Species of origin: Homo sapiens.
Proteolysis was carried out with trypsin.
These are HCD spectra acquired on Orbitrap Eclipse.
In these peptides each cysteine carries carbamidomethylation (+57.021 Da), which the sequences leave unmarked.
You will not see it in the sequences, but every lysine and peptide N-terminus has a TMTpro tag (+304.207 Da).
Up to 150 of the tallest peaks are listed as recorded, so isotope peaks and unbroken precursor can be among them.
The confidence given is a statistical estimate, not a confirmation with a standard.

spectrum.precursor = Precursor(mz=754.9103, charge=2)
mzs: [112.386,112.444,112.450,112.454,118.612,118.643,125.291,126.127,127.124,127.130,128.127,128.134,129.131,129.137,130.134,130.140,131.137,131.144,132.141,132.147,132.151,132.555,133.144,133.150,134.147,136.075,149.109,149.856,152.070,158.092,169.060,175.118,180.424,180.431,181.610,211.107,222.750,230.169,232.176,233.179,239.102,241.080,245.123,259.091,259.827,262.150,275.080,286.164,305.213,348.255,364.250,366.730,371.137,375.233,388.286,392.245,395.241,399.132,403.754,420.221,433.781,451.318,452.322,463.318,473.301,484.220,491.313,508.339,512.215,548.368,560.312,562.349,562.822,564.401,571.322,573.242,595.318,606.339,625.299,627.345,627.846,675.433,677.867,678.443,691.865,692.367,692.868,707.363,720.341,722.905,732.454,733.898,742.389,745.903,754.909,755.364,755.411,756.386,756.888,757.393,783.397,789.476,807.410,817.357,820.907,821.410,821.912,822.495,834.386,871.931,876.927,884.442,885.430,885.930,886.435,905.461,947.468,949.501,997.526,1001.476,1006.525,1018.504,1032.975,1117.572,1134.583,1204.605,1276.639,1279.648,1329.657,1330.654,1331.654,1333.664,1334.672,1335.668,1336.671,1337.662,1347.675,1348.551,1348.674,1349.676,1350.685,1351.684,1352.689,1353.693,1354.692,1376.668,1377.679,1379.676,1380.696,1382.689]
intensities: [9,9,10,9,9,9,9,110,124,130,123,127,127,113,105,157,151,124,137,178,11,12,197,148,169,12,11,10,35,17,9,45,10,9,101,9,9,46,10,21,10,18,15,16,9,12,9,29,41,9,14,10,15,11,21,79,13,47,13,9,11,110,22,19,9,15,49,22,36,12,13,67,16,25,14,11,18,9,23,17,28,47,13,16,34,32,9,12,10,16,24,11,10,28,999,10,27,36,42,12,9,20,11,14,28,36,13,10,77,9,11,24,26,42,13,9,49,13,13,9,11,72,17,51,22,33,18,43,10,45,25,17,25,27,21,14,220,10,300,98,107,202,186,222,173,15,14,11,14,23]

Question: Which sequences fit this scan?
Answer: SVALGGCGQLSR (0.99)

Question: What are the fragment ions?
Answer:
126.127 reporter
127.124 reporter
127.130 reporter
128.127 reporter
128.134 reporter
129.131 reporter
129.137 reporter
130.134 reporter
130.140 reporter
131.137 reporter
131.144 reporter
132.141 reporter
132.147 reporter
132.151 reporter
133.144 reporter
133.150 reporter
134.147 reporter
158.092 y1-NH3
175.118 y1
245.123 y2-NH3
262.150 y2
275.080 internal-GGC
305.213 intact tag
364.250 a1
375.233 y3
392.245 b1
463.318 a2
473.301 b2-H2O
491.313 b2
560.312 y5
562.349 b3
675.433 b4
720.341 y6
732.454 b5
745.903 precursor-H2O++
754.909 precursor++
755.411 precursor++ M+1
789.476 b6
817.357 y8-NH3
834.386 y8
947.468 y9
949.501 b7
1001.476 y10-NH3
1006.525 b8
1018.504 y10
1117.572 y11
1134.583 b9

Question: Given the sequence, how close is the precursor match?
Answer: Theory gives m/z 754.9124; the error is then -2.7 ppm.

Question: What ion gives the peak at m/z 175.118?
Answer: That's y1 at m/z 175.118, in other words the last residue (R), charge 1+.